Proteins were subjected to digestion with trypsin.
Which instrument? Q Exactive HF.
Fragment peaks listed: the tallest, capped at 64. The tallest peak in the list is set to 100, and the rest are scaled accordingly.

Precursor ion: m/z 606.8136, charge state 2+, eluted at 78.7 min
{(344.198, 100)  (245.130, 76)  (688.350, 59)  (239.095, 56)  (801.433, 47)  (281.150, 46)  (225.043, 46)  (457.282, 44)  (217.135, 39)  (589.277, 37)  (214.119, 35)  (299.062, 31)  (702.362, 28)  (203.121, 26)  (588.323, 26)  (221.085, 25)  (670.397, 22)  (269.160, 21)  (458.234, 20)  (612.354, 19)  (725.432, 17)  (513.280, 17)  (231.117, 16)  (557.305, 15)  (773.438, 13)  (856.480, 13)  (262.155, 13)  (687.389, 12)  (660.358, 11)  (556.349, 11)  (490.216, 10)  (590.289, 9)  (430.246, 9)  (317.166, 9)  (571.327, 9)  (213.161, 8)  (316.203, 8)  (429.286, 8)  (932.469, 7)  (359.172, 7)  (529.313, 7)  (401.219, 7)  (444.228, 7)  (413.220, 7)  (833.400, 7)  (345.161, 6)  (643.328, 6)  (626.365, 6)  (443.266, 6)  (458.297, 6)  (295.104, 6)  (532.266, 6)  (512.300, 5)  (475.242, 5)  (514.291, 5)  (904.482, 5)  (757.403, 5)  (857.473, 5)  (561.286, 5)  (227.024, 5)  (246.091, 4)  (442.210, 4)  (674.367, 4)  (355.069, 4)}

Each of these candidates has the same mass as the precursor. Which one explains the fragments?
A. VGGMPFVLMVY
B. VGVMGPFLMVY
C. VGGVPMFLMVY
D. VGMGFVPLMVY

A, i.e. VGGMPFVLMVY.

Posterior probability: 99%
Matched peaks:
b3	214.119
int. GGM	246.091
y2	281.150
a4	317.166
int. PFV	344.198
b4	345.161
b5	442.210
int. VLMV	443.266
int. PFVL	457.282
a6	561.286
int. PFVLM	588.323
b6	589.277
a7	660.358
int. PFVLMV	687.389
b7	688.350
a8	773.438
b8	801.433
a9	904.482
b9	932.469